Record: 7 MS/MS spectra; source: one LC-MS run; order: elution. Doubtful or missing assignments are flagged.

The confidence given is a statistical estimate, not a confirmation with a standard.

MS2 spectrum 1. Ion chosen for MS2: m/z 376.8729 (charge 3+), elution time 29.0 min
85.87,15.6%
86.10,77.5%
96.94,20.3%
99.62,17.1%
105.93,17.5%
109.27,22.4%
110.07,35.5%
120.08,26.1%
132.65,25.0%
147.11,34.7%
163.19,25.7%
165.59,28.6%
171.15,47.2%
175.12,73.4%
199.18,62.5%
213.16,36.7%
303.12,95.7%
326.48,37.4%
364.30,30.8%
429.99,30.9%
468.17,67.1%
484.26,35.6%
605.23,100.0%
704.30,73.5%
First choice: LIVVVHAC[Cysteinyl]R
Confidence: probable
PTMs: cysteinylation on C8; Explained intensity: 60%; Organism: Homo sapiens; Neutral mass: 1127.597 Da
Peak labels: 175.12 y1 | 468.17 y3 | 605.23 y4 | 303.12 y4(2+) | 704.30 y5 | 199.18 a2 | 213.16 int. IV | 86.10 Imm-L/I | 110.07 Imm-H

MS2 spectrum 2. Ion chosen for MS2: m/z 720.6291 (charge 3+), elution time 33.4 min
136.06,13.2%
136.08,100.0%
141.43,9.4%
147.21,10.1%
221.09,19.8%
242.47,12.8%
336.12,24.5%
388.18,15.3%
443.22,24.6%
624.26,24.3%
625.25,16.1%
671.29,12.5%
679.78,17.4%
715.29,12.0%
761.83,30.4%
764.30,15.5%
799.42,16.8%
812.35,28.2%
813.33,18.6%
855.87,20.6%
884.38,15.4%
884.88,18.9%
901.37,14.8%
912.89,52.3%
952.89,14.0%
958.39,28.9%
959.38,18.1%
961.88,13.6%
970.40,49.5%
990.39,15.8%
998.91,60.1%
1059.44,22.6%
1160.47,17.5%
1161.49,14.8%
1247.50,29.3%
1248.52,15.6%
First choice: YGDGGSTFQSTTGHC[Cysteinyl]VHMR
Confidence: probable
PTMs: cysteinylation on C15; Explained intensity: 76%; Organism: Homo sapiens; Neutral mass: 2158.865 Da
Peak labels: 443.22 y3 | 764.30 y5 | 901.37 y6 | 958.39 y7 | 1059.44 y8 | 1160.47 y9 | 1247.50 y10 | 624.26 y10(2+) | 761.83 y12(2+) | 812.35 y13(2+) | 855.87 y14(2+) | 884.38 y15(2+) | 912.89 y16(2+) | 970.40 y17(2+) | 998.91 y18(2+) | 221.09 b2 | 336.12 b3 | 679.78 y11-NH3(2+) | 961.88 y17-NH3(2+) | 990.39 y18-NH3(2+) | 136.08 Imm-Y | 884.88 y15(2+) isotope

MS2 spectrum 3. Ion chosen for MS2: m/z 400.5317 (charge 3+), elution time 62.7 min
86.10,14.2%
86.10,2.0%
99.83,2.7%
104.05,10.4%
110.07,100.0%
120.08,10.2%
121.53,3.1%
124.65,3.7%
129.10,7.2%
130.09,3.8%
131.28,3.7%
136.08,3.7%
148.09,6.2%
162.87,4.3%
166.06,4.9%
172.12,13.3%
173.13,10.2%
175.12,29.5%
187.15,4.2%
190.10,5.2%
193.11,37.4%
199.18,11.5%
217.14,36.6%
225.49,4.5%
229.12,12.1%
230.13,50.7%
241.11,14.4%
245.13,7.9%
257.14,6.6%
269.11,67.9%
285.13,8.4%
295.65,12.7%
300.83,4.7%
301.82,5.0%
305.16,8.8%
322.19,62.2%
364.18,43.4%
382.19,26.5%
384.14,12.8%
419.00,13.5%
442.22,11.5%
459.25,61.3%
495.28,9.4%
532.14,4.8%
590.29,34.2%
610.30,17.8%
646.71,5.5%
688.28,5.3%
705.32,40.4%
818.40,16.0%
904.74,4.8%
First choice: HMLIDMHFR
Confidence: secure
PTMs: none; Explained intensity: 81%; Organism: Homo sapiens; Neutral mass: 1198.573 Da
Peak labels: 175.12 y1 | 322.19 y2 | 459.25 y3 | 230.13 y3(2+) | 590.29 y4 | 295.65 y4(2+) | 705.32 y5 | 818.40 y6 | 269.11 b2 | 382.19 b3 | 495.28 b4 | 610.30 b5 | 305.16 y2-NH3 | 442.22 y3-NH3 | 688.28 y5-NH3 | 364.18 b3-H2O | 241.11 a2 | 217.14 int. ML-CO | 229.12 int. ID | 245.13 int. ML | 257.14 int. HF-CO | 285.13 int. HF | 384.14 int. DMH | 86.10 Imm-L/I | 104.05 Imm-M | 110.07 Imm-H | 120.08 Imm-F

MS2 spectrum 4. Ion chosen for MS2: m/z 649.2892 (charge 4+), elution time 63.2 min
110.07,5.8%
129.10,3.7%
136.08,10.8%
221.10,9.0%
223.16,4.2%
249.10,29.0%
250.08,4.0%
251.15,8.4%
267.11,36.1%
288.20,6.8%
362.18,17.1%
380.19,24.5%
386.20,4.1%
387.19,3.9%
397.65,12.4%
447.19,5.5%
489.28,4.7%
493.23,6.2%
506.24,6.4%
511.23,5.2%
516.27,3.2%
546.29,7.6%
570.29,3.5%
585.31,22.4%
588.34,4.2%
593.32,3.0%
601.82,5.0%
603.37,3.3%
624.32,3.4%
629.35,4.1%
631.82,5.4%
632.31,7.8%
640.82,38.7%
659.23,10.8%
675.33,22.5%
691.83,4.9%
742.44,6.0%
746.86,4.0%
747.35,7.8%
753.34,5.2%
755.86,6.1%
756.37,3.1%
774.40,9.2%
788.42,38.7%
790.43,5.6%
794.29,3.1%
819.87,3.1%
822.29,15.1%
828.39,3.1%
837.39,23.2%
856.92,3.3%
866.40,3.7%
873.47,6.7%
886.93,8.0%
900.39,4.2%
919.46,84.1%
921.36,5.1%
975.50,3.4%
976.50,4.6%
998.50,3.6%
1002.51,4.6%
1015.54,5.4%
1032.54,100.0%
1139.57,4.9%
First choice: HIDC[Cysteinyl]AYVYQNEHEVGEAIQEK
Confidence: probable
PTMs: cysteinylation on C4; Explained intensity: 22%; Organism: Homo sapiens; Neutral mass: 2593.128 Da
Peak labels: 588.34 y5 | 774.40 y7 | 873.47 y8 | 1002.51 y9 | 1139.57 y10 | 570.29 y10(2+) | 691.83 y12(2+) | 755.86 y13(2+) | 837.39 y14(2+) | 886.93 y15(2+) | 251.15 b2 | 659.23 b5 | 822.29 b6 | 921.36 b7 | 129.10 y1-H2O | 386.20 y3-H2O | 387.19 y3-NH3 | 746.86 y13-H2O(2+) | 747.35 y13-NH3(2+) | 828.39 y14-H2O(2+) | 223.16 a2 | 110.07 Imm-H | 136.08 Imm-Y

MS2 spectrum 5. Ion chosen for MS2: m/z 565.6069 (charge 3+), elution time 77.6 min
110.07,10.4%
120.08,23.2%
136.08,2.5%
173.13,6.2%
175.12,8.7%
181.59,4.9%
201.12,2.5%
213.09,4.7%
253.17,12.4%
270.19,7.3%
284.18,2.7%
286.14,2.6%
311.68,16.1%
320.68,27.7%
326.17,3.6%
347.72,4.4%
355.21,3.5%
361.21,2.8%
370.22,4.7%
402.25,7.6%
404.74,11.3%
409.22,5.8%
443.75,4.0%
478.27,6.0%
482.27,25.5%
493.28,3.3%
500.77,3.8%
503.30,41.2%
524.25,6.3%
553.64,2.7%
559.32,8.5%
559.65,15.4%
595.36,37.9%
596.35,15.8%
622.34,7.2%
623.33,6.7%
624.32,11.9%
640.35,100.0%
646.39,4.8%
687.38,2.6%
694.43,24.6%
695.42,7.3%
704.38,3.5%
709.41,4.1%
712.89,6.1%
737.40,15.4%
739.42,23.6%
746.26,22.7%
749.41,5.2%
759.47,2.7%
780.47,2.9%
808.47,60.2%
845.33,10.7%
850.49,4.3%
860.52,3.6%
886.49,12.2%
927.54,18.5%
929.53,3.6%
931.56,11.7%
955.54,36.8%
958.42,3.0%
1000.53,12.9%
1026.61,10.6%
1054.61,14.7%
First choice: LLHEMILVC[Cysteinyl]DAYR
Confidence: uncertain
Neutral mass: 1693.799 Da
Peak labels: 175.12 y1 | 409.22 y3 | 524.25 y4 | 746.26 y5 | 845.33 y6 | 958.42 y7 | 493.28 b4 | 624.32 b5 | 737.40 b6 | 850.49 b7 | 709.41 a6 | 110.07 Imm-H | 136.08 Imm-Y

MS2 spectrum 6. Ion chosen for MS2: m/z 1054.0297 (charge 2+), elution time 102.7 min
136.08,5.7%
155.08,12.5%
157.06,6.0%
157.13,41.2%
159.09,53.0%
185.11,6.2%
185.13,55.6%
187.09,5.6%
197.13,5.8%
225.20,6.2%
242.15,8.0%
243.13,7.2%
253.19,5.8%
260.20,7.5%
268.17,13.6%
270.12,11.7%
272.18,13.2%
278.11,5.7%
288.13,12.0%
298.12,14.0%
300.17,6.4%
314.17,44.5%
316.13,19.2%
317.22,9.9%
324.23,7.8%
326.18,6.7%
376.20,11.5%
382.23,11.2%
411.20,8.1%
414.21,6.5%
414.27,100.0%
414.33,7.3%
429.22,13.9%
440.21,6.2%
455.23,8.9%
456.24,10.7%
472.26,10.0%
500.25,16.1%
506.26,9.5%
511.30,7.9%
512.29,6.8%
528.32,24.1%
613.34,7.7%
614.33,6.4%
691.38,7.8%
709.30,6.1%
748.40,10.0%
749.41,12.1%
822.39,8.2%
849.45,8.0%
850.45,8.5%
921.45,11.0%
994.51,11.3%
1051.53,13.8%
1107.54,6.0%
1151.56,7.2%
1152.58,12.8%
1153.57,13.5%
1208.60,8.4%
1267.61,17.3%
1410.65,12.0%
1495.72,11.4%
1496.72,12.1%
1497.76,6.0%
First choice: LEAGGKGTERGSGSSKPTGSSR selected as M+1
Confidence: uncertain
Neutral mass: 2106.045 Da (M+1 peak)
Peak labels: 1107.54 y12 | 243.13 b2 | 314.17 b3 | 613.34 b7

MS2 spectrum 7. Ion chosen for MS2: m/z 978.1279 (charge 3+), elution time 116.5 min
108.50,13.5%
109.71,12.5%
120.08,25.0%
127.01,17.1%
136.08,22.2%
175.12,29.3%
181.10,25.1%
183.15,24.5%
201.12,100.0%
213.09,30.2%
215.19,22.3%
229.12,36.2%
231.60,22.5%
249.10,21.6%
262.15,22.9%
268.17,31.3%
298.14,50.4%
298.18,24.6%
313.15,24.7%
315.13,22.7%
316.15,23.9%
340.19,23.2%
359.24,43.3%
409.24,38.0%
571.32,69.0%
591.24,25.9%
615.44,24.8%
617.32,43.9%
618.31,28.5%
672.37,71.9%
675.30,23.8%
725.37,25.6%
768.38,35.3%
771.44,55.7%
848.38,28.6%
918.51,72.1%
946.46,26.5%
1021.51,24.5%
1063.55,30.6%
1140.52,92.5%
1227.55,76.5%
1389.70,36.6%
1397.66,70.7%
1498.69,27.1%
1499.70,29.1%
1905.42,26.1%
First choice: DLSSPSQYDTGVALTGLSC[Cysteinyl]FVTPDLAR
Confidence: uncertain
Neutral mass: 2931.362 Da
Peak labels: 175.12 y1 | 359.24 y3 | 571.32 y5 | 672.37 y6 | 771.44 y7 | 918.51 y8 | 1140.52 y9 | 1227.55 y10 | 1397.66 y12 | 1498.69 y13 | 229.12 b2 | 316.15 b3 | 298.14 b3-H2O | 201.12 a2 | 213.09 int. PD | 298.18 int. VTP | 313.15 int. PSQ | 120.08 Imm-F | 136.08 Imm-Y | 1499.70 y13 isotope

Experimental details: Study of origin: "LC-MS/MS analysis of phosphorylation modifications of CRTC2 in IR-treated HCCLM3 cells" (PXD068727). In terms of species, the sample is from Homo sapiens. Experimental condition: strain: HCCLM3; material: cells; treatment: ionizing irradiation; extract: CRTC2 pull-down, tryptic digest. The peptides come from proteins digested with trypsin. The instrument in this experiment was Orbitrap Eclipse; ions were fragmented by HCD.